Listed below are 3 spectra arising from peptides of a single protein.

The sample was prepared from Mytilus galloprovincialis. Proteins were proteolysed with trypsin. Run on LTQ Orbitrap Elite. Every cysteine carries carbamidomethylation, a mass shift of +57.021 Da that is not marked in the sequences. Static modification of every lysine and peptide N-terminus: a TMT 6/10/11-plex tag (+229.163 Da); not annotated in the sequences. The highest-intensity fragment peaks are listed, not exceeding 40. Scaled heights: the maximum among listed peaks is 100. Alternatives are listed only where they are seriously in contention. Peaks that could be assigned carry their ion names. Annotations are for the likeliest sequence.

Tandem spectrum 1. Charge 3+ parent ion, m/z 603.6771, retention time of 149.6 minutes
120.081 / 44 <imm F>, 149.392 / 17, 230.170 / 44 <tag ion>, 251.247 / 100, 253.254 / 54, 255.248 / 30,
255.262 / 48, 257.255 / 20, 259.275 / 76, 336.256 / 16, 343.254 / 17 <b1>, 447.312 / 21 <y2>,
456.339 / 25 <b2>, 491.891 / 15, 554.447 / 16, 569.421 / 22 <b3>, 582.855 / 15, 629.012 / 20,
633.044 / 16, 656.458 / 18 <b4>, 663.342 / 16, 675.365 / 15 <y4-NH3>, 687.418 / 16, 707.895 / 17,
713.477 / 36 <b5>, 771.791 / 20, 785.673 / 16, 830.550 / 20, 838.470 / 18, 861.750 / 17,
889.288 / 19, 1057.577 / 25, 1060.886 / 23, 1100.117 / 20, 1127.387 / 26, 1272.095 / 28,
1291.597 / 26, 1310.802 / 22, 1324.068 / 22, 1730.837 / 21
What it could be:
1. LIISGPCFNMAK, confident

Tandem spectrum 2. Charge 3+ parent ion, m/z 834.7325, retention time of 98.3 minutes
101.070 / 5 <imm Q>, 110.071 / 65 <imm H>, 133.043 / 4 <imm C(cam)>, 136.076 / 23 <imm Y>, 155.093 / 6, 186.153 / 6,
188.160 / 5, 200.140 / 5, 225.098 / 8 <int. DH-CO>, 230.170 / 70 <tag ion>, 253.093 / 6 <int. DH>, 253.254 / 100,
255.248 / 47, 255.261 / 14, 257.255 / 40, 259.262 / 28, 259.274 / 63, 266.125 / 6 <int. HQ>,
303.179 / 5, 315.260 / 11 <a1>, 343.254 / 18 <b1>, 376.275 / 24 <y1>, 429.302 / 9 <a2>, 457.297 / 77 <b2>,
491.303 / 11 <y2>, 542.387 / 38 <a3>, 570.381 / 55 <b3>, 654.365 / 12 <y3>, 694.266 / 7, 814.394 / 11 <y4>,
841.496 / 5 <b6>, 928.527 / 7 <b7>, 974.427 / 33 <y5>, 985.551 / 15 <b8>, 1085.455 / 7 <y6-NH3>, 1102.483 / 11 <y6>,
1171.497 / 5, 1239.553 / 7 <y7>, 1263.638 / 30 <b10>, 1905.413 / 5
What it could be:
1. LNIPSSSGYDHQCCYDK, confident

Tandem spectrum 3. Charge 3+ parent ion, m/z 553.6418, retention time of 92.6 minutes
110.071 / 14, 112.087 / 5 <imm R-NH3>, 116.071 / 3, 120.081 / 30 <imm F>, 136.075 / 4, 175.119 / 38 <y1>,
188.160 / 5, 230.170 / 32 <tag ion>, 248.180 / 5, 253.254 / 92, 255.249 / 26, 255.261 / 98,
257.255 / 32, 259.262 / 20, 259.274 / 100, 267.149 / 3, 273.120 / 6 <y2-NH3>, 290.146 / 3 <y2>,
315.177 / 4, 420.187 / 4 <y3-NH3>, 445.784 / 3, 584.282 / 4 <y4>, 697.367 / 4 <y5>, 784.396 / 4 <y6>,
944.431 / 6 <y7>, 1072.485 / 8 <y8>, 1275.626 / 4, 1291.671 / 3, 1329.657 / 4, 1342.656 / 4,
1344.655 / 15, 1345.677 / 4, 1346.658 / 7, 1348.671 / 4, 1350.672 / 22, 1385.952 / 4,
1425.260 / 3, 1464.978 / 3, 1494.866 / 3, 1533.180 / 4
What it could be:
1. KQCSLFFDR, confident

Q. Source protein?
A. ATP-dependent RNA helicase DOB1 (MGAL_10B048401, A0A8B6BZH3).

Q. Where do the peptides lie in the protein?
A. LIISGPCFNMAK (524-535), LNIPSSSGYDHQCCYDK (773-789), KQCSLFFDR (854-862).

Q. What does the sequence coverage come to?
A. The peptides include 38 of the 1481 residues of the protein (3%).